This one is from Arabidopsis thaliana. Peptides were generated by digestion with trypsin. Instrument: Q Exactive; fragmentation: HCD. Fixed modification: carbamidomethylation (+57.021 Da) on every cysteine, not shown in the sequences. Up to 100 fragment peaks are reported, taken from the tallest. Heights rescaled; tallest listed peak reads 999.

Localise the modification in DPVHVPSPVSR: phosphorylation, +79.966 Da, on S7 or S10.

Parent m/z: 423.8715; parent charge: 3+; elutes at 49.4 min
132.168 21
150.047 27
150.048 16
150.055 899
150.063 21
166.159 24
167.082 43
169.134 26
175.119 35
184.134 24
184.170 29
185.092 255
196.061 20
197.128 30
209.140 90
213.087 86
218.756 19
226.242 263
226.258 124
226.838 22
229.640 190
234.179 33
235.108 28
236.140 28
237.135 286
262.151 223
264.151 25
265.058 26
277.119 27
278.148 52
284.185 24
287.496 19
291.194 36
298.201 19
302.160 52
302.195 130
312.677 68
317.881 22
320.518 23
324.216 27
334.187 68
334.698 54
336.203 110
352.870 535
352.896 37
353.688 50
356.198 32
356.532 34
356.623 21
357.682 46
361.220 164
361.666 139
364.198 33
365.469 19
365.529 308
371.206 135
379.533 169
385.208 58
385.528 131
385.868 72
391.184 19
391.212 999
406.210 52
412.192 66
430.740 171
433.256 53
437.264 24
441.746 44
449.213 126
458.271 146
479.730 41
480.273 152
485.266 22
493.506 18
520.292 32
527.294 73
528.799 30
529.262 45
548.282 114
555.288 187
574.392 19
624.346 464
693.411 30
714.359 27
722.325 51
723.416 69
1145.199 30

Ion evidence (y4++ at 229.640, y2+ at 262.151 and y3+ at 361.220) fits S7, not S10. The site turns out to be S7: DPVHVPS[+79.9663]PVSR.

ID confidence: 99%
Fragment matches: 169.13 internal-PV-CO, 175.12 y1+, 185.09 a2+, 197.13 internal-PV, 209.14 internal-VH-CO, 213.09 b2+, 229.64 y4++, 237.14 internal-VH, 262.15 y2+, 264.15 y5-H3PO4++, 265.06 internal-PS[+79.9663], 312.68 y6-H3PO4++, 334.19 internal-PVH, 336.20 internal-VHV, 357.68 b7-H3PO4++, 361.22 y3+, 361.67 y6++, 385.53 y10+++, 391.21 prec-H3PO4+++, 406.21 b8-H3PO4++, 430.74 y8-H3PO4++, 433.26 internal-PVHV, 449.21 b4+, 458.27 y4+, 479.73 y8++, 480.27 y9-H3PO4++, 520.29 a5+, 527.29 y5-H3PO4+, 528.80 y10-H3PO4++, 529.26 y9++, 548.28 b5+, 624.35 y6-H3PO4+, 714.36 b7-H3PO4+, 722.33 y6+, 723.42 y7-H3PO4+